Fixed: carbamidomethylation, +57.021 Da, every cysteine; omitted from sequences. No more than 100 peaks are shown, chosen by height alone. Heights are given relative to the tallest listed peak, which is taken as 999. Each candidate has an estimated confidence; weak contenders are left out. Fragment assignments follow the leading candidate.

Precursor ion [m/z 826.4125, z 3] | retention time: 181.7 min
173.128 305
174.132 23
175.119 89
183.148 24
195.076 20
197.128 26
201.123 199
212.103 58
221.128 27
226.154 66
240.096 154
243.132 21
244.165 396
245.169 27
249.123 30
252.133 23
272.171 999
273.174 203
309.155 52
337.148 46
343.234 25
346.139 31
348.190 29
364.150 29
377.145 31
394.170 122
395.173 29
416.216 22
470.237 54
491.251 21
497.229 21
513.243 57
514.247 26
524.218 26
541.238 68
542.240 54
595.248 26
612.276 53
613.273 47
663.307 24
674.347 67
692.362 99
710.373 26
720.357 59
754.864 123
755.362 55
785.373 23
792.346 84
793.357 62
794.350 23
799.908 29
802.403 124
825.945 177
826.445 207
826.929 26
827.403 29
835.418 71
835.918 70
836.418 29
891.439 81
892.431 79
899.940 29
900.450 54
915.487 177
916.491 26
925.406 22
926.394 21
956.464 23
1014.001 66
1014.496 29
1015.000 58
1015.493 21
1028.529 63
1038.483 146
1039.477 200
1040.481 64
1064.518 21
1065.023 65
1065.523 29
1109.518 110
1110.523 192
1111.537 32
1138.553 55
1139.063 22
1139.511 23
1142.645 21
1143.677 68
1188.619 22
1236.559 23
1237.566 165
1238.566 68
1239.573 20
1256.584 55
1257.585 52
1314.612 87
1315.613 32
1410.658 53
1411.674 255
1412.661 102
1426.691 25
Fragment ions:
mz,ion
175.119,y(1)
252.133,internal PPG
272.171,y(2)
273.174,y(2) 13C
470.237,internal PPGFA
663.307,y(5)
792.346,y(6)
1038.483,y(8)
1109.518,y(9)
1256.584,y(10)
1257.585,y(10) 13C
1410.658,y(12)
Ranking:
1. RSVWVARN[Deamidated]PPGFAFVEFEDPR 85%
2. RSVWVARNPPGFAFVEFEDPR at M+1 15%
The extra dalton could be deamidation or an isotope peak.
Mods: deamidation on N8
Molecular formula: C115H165N31O31
Theoretical neutral mass: 2476.2288 Da
Error: -5.3 ppm
Matched intensity: 24%
Bond coverage: 8 of 20
Observed mass: 2476.216 Da

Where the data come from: The sample derives from Homo sapiens. Sample conditions: material: colon mucosal biopsy (sigmoid colon); clinical group: healthy; treatment: formalin-fixed paraffin-embedded; time: 30 min at room temperature before stabilization; method: label-free nanoLC-MS/MS, Q Exactive Plus, positive HCD. Fragment ions were generated by HCD.